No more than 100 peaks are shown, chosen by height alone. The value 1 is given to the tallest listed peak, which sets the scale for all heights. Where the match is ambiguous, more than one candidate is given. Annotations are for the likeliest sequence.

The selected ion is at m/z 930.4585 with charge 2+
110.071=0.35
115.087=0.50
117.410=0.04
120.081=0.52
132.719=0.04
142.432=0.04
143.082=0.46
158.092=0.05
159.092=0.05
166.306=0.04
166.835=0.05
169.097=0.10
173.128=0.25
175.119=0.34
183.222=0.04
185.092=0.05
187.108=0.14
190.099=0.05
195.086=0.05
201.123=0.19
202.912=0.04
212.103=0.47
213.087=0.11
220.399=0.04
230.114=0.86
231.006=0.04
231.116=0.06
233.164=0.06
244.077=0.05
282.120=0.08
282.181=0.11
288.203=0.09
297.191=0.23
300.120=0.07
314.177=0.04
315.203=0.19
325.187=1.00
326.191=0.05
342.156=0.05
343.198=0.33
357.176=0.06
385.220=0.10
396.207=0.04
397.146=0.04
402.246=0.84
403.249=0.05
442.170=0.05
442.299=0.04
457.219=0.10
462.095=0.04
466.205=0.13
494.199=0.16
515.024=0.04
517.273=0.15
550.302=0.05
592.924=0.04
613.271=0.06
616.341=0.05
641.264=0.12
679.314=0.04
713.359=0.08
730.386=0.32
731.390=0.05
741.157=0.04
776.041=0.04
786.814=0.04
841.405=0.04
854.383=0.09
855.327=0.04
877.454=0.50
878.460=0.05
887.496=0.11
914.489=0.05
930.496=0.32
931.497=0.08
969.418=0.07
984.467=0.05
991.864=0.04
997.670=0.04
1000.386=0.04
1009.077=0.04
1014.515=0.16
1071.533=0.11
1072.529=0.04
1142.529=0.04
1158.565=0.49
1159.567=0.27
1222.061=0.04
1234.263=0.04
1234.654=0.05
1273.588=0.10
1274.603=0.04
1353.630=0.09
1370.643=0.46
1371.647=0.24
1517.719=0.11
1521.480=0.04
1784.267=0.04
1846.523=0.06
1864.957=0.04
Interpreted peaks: y1 +R = 175.119, y2 +I = 288.203, y3 +N = 402.246, y4 +D = 517.273, y5 +V = 616.341, y6 +N = 730.386, y7 +F = 877.454, y8 +H = 1014.515, y9 +G = 1071.533, y10 +S = 1158.565, y11 +D = 1273.588, y12 +P = 1370.643, y13 +F = 1517.719, b1 +(+43.01)-V = 143.082, b2 +S = 230.114, b3 +I = 343.198, y1-NH3 = 158.092, y3-NH3 = 385.220, y6-NH3 = 713.359, y12-NH3 = 1353.630, b2-H2O = 212.103, b3-H2O = 325.187, a1 = 115.087, a3 = 315.203, internal SI-CO = 173.128, internal PD-CO = 185.092, internal GH = 195.086, internal SI = 201.123, internal PD = 213.087, internal SGH = 282.120, internal PDS = 300.120, internal GHF = 342.156, internal DSGH = 397.146, internal PDSGH = 494.199, internal PDSGHF = 641.264, immonium H = 110.071, immonium F = 120.081, b2 iso1 = 231.116, b3-H2O iso1 = 326.191, y3 iso1 = 403.249, y6 iso1 = 731.390, y7 iso1 = 878.460, y9 iso1 = 1072.529, y10 iso1 = 1159.567, y12 iso1 = 1371.647
Proposed sequence: (+43.01)-VSIFPDSGHFNVDNIR (0.99)
Elemental formula: C82H122N24O26 | Calculated mass: 1858.8962 Da | Backbone bonds with an ion: 15 of 15 | Protein match: T-complex protein 1 subunit theta (CCT8, P50990) | Position in protein: 188-203 | Observed mass: 1858.902 Da | Order not fixed by the main ion series: none

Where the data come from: Organism of origin: Homo sapiens. Sample conditions: clinical group: histologically normal; time: adult; material: monocytes; extract: basic reversed-phase peptide fractionation; method: basic reversed-phase fractionation, LTQ Orbitrap Velos; fraction: 19. Peptides were fragmented with HCD.